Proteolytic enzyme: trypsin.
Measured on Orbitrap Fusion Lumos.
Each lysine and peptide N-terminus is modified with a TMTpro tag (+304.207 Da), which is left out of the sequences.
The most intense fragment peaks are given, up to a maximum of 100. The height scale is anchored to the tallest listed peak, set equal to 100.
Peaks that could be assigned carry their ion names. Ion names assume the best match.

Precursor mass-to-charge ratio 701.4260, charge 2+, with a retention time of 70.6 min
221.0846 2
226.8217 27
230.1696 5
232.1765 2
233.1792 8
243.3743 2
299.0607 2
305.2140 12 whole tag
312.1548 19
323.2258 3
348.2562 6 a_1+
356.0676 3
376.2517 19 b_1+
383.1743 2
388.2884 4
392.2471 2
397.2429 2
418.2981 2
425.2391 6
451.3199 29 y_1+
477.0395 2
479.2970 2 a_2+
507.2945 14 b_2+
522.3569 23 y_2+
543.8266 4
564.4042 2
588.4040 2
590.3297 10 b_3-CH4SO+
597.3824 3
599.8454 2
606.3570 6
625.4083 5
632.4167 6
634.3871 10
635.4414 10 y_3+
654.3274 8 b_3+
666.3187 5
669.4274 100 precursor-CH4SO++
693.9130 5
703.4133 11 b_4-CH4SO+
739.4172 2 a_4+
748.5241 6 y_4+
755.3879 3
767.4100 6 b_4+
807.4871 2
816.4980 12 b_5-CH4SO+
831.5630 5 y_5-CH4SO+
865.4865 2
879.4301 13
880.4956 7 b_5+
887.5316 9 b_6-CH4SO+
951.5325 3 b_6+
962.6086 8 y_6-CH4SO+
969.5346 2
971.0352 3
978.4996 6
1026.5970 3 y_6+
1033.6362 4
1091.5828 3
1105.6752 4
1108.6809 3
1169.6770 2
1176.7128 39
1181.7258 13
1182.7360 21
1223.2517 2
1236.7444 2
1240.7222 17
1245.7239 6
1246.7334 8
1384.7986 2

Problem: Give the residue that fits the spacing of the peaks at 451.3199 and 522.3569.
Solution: The spacing of 71.0370 matches alanine (A), whose residue mass is 71.0371.

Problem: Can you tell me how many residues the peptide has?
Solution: A total of 7 residues.

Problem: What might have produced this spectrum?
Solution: AMM[+15.9949]LLAK, very high, 98%

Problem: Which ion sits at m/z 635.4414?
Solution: The signal at m/z 635.4414 corresponds to y_3+, namely the last 3 residues (LAK), charge 1+.

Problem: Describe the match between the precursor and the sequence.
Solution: Error in ppm: -0.4 (calculated m/z 701.4263).

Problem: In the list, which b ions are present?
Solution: b1, b2, b3, b4, b5 and b6.

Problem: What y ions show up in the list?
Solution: y1, y2, y3, y4 and y6.